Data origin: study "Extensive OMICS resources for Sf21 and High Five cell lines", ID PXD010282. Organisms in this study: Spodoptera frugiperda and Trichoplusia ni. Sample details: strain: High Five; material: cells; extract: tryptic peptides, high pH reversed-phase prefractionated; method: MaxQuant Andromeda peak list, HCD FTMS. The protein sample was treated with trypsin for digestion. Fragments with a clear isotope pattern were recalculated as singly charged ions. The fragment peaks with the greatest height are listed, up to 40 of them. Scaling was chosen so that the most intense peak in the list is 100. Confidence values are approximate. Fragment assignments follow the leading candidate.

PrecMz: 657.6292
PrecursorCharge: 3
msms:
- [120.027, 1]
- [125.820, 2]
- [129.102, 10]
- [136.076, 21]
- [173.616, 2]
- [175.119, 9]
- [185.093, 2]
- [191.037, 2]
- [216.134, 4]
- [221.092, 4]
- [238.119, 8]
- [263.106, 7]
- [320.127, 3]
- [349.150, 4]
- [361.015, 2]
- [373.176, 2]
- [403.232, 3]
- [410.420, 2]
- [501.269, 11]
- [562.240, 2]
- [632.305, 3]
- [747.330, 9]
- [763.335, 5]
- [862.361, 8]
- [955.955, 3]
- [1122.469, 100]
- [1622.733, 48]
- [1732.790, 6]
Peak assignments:
136.076  Imm-Y
175.119  y_1
185.093  internal-PS
216.134  internal-SK
221.092  b_2
349.150  b_3
373.176  internal-PSTS
403.232  y_3
501.269  internal-PSTSK
632.305  y_5
747.330  y_6
763.335  y_13^2+
862.361  y_7
1122.469  y_9
1622.733  y_14
1732.790  y_15-H2O
Suggested sequence: YGQPSTSKPYDDNDLDR, 0.99
Elemental formula: C83H123N23O33 | Calculated monoisotopic mass: 1969.8654 Da | Mass error: +0.2 ppm | Explained intensity: 85% | Backbone bonds with an ion: 9 of 16 | Protein match: GTPase-activating protein and VPS9 domain-containing protein 1 (LOC113494592, A0A7E5VKT0) | Species: Trichoplusia ni | Precursor neutral mass: 1969.866 Da | Residues whose order the peaks leave open: Y1-G2, S5-K8, P9-Y10, N13-D14, L15-D16